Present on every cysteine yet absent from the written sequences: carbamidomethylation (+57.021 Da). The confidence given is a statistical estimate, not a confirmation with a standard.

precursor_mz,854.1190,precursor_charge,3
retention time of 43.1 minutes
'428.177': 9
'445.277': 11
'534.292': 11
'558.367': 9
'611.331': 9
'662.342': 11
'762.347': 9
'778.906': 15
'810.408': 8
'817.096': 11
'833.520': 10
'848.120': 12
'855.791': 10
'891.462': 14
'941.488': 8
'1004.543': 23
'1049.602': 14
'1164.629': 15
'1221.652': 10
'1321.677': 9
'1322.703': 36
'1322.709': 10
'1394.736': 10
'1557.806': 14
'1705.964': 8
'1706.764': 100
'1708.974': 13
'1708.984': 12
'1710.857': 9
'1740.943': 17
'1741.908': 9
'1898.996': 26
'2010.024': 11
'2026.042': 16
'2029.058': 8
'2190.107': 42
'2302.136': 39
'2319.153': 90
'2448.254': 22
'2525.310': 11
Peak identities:
mz,ion
2319.15,y21
2190.11,y20
2302.14,y21-NH3
1322.70,y12
1899.00,y18
1004.54,b9
1740.94,y16
1164.63,y10
778.91,y14^2
891.46,b8
1049.60,y9
848.12,precursor-H2O^3
534.29,b4
2010.02,y19-NH3
445.28,y4
662.34,b5
833.52,y7
1221.65,y11
1321.68,b12-H2O
558.37,y5
611.33,y11^2
941.49,y18-NH3^2
Top candidate: LKEYQGTALYATGDTDKFLANLK
Match confidence: 0.99
Next best: n/a
Theoretical neutral mass: 2559.3221 Da
Mass error: +5.1 ppm
Backbone bonds with an ion: 14 of 22
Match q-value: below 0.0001
Protein match: Uncharacterized protein (D1631_11460, A0A3M7THY4)
Organism: Chryseobacterium nematophagum
Measured neutral mass: 2559.335 Da
Order taken from the database: L1-K2, G6-T7, Y10-A11, T15-D16, K17-F18, A20-K23

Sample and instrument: Biological source: Chryseobacterium nematophagum. Experimental condition: material: culture supernatant (secreted proteins); time: overnight culture; extract: TCA precipitation. The proteins were cleaved with trypsin. Measurements were performed with timsTOF HT as the instrument.